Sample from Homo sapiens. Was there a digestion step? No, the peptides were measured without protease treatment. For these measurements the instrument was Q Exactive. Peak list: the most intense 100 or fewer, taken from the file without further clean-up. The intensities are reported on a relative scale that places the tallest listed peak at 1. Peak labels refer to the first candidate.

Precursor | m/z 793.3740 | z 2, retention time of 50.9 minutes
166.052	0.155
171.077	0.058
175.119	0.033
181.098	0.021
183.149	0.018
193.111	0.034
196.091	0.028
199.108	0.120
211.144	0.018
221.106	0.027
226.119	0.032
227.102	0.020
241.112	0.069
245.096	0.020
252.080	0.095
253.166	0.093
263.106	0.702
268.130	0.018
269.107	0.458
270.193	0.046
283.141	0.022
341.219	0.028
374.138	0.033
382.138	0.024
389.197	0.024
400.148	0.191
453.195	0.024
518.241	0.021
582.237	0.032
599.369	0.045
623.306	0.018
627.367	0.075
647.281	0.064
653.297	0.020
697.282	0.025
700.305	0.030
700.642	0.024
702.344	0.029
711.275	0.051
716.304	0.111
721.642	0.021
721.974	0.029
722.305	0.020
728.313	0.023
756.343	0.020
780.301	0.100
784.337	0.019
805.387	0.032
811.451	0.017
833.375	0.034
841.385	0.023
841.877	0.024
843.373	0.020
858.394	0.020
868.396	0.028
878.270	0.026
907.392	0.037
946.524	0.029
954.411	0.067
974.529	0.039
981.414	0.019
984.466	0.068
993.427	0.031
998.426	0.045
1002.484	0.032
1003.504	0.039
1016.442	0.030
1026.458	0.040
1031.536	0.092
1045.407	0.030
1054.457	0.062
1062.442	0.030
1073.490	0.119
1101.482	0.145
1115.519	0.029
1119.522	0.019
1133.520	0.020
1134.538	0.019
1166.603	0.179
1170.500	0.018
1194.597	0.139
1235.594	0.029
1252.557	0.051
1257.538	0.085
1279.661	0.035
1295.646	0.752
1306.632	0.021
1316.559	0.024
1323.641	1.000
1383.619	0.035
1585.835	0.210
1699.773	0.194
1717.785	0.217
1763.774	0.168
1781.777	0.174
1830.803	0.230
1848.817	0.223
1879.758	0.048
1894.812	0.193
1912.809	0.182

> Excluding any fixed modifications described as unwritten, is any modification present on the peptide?
Yes, this peptide has oxidation on M13.

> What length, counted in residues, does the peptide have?
Residues: 13.

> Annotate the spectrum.
166.052 -> y1; 263.106 -> y2; 1316.559 -> y11; 270.193 -> b2; 627.367 -> b5; 811.451 -> b7; 974.529 -> b8; 1031.536 -> b9; 1194.597 -> b10; 1323.641 -> b11; 199.108 -> y2-CH4SO; 245.096 -> y2-H2O; 374.138 -> y3-H2O; 1252.557 -> y11-CH4SO; 728.313 -> y12-NH3 2+; 253.166 -> b2-NH3; 1306.632 -> b11-NH3; 702.344 -> b12-NH3 2+; 599.369 -> a5; 946.524 -> a8; 1166.603 -> a10; 1295.646 -> a11; 697.282 -> internal PSYGYE

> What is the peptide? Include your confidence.
IRPPYPSYGYEPM[Oxidation]
P(correct): 99%
Competing matches: n/a

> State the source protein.
Amelogenin, X isoform (AMELX, Q99217), residues 45 to 57.

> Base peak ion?
m/z 1323.641: b11, the first 11 residues (IRPPYPSYGYE), charge 1+.